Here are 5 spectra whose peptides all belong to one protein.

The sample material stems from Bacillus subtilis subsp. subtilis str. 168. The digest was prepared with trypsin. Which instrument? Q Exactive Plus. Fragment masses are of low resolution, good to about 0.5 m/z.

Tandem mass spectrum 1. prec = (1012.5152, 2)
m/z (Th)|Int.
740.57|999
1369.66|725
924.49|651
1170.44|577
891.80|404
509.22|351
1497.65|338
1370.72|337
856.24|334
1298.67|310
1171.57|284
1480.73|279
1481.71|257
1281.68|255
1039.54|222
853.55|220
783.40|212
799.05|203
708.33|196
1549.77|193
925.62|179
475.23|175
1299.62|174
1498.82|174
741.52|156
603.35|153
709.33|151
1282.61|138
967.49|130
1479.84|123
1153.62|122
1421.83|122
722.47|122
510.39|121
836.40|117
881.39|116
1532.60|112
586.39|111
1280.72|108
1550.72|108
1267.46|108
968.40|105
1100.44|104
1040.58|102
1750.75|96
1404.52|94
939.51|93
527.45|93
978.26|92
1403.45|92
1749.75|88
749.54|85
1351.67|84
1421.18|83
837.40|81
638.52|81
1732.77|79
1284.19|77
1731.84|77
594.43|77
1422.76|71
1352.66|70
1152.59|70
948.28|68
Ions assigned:
m/z 475.23: y4
m/z 509.22: b5-H2O
m/z 510.39: b5-H2O iso1
m/z 603.35: y5
m/z 708.33: b7-H2O
m/z 722.47: y6-H2O
m/z 740.57: y6 or y13-H2O++
m/z 749.54: y13++
m/z 799.05: y14++
m/z 836.40: b8-H2O or y7-NH3
m/z 853.55: y7
m/z 856.24: y15++
m/z 891.80: y16++
m/z 924.49: y8
m/z 925.62: y8 iso1
m/z 948.28: y17++
m/z 967.49: b9-H2O
m/z 1039.54: y9
m/z 1040.58: y9 iso1
m/z 1100.44: b10
m/z 1152.59: y10-H2O
m/z 1153.62: b11-H2O or y10-NH3
m/z 1170.44: y10
m/z 1171.57: b11
m/z 1298.67: y11
m/z 1299.62: y11 iso1
m/z 1351.67: y12-H2O
m/z 1369.66: y12
m/z 1370.72: y12 iso1
m/z 1480.73: y13-NH3
m/z 1481.71: y13-NH3 iso1
m/z 1497.65: y13
m/z 1498.82: y13 iso1
m/z 1549.77: b14
m/z 1550.72: b14 iso1
m/z 1731.84: b16-H2O
m/z 1749.75: b16
m/z 1750.75: b16 iso1
Sequence: EIANVQAQMDAIHQSIQK
Match confidence: 99%
Competing matches: none

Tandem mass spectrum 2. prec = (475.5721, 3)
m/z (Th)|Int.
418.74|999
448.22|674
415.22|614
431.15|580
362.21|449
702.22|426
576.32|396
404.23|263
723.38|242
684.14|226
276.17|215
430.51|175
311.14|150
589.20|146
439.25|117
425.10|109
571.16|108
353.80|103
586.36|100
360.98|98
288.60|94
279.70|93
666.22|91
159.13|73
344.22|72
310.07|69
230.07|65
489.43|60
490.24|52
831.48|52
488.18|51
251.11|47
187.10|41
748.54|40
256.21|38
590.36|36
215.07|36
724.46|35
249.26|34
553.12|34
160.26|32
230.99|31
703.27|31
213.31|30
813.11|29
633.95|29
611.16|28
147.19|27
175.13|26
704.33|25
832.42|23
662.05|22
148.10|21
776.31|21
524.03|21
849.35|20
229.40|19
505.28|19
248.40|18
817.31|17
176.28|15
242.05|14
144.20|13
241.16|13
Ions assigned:
m/z 159.13: b2
m/z 175.13: y1
m/z 276.17: y2
m/z 288.60: y5++
m/z 362.21: y6++
m/z 418.74: y7++
m/z 425.10: b8++
m/z 431.15: y4-NH3
m/z 448.22: y4
m/z 488.18: b5
m/z 489.43: b9++
m/z 576.32: y5
m/z 589.20: b6
m/z 590.36: b6 iso1
m/z 633.95: y11++
m/z 723.38: y6
m/z 724.46: y6 iso1
m/z 849.35: b8
Sequence: TGDTITIFQGDTR
Match confidence: 99%
Competing matches: none

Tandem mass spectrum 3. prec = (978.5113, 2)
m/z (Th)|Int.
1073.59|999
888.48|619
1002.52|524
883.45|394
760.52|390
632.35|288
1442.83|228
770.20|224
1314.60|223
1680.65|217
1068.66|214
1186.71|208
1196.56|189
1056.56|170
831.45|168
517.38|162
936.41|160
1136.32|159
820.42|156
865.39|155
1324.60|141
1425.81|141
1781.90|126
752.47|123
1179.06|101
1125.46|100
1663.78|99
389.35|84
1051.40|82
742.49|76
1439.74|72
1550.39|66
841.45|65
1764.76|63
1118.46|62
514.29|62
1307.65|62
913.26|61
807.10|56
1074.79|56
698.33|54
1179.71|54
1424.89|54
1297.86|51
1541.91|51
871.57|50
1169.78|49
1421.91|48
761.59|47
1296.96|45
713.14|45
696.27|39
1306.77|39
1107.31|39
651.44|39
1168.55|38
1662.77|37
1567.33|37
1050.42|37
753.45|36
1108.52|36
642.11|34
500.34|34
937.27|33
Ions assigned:
m/z 389.35: y3
m/z 500.34: y4-NH3
m/z 514.29: b5
m/z 517.38: y4
m/z 632.35: y5
m/z 752.47: b7-H2O
m/z 760.52: y6
m/z 761.59: y6 iso1
m/z 770.20: b7
m/z 807.10: y15++
m/z 831.45: y7
m/z 865.39: b8-H2O
m/z 883.45: b8
m/z 888.48: y8
m/z 936.41: b9-H2O
m/z 937.27: b9-H2O iso1
m/z 1002.52: y9
m/z 1051.40: b10-NH3
m/z 1056.56: y10-NH3
m/z 1068.66: b10
m/z 1073.59: y10
m/z 1125.46: b11
m/z 1179.71: b12-NH3
m/z 1186.71: y11
m/z 1196.56: b12
m/z 1306.77: b13-H2O
m/z 1307.65: b13-NH3
m/z 1314.60: y12
m/z 1324.60: b13
m/z 1421.91: b14-H2O
m/z 1424.89: y13-H2O
m/z 1425.81: y13-NH3
m/z 1439.74: b14
m/z 1442.83: y13
m/z 1541.91: y14
m/z 1662.77: b16-H2O
m/z 1663.78: b16-NH3
m/z 1680.65: b16
m/z 1764.76: b17-NH3
m/z 1781.90: b17
Sequence: ITEAVQQIANGAQDQITR
Match confidence: 99%
Competing matches: none

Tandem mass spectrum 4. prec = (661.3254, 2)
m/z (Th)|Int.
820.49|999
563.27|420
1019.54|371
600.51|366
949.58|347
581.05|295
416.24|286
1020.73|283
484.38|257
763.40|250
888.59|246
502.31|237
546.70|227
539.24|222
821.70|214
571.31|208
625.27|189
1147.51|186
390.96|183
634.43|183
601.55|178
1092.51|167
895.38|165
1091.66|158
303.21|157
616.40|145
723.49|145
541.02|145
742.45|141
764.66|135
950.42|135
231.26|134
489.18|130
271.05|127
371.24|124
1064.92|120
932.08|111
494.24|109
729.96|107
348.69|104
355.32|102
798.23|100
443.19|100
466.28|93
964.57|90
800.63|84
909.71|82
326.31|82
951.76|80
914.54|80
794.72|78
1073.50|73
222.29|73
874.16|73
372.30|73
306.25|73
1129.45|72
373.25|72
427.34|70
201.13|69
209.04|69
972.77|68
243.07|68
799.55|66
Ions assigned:
m/z 231.26: b2
m/z 303.21: y2
m/z 355.32: b4-H2O
m/z 416.24: y3
m/z 484.38: b5-H2O
m/z 502.31: b5
m/z 563.27: y4
m/z 763.40: y6
m/z 820.49: y7
m/z 949.58: y8
m/z 950.42: y8 iso1
m/z 1019.54: b10
m/z 1073.50: y10-H2O
m/z 1091.66: y10
m/z 1129.45: b11-H2O
m/z 1147.51: b11
Sequence: TEAAEGVTM[Oxidation]IQR
Match confidence: 99%
Competing matches: none

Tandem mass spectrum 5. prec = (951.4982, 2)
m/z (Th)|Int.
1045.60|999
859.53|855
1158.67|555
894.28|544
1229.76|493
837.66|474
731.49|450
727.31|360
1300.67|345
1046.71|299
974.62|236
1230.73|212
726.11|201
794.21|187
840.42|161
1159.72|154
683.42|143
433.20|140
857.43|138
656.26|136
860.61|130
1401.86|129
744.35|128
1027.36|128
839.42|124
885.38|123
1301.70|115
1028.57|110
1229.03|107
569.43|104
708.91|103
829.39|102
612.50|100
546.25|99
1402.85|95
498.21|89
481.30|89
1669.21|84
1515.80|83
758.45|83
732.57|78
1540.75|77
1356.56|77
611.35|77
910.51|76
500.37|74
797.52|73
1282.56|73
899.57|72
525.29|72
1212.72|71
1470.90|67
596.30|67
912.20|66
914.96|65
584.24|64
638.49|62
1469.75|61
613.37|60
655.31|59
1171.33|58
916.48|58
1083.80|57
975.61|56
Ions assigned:
m/z 433.20: y4
m/z 546.25: y5
m/z 584.24: b6-H2O
m/z 655.31: b7-H2O
m/z 656.26: b7-NH3
m/z 727.31: b8-NH3
m/z 731.49: y7
m/z 732.57: y7 iso1
m/z 744.35: b8
m/z 758.45: y15++
m/z 794.21: y16++
m/z 837.66: y17++
m/z 839.42: b9-H2O
m/z 840.42: b9-NH3
m/z 857.43: b9
m/z 859.53: y8
m/z 860.61: y8 iso1
m/z 894.28: y18++
m/z 910.51: b10-H2O
m/z 974.62: y9
m/z 975.61: y9 iso1
m/z 1045.60: y10
m/z 1046.71: y10 iso1
m/z 1158.67: y11
m/z 1159.72: y11 iso1
m/z 1212.72: y12-NH3
m/z 1229.76: y12
m/z 1230.73: y12 iso1
m/z 1300.67: y13
m/z 1301.70: y13 iso1
m/z 1356.56: b14
m/z 1401.86: y14
m/z 1402.85: y14 iso1
m/z 1469.75: b15
m/z 1470.90: b15 iso1
m/z 1515.80: y15
m/z 1540.75: b16
Sequence: DISANTAAIADKGQLAQSK
Match confidence: 99%
Competing matches: none

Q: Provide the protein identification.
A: Methyl-accepting chemotaxis protein TlpC (tlpC, P39209).

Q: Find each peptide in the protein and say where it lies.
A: TGDTITIFQGDTR (96-108), ITEAVQQIANGAQDQITR (291-308), DISANTAAIADKGQLAQSK (325-343), EIANVQAQMDAIHQSIQK (350-367), TEAAEGVTMIQR (461-472).

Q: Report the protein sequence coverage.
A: 14% of the protein: 80 of 573 residues.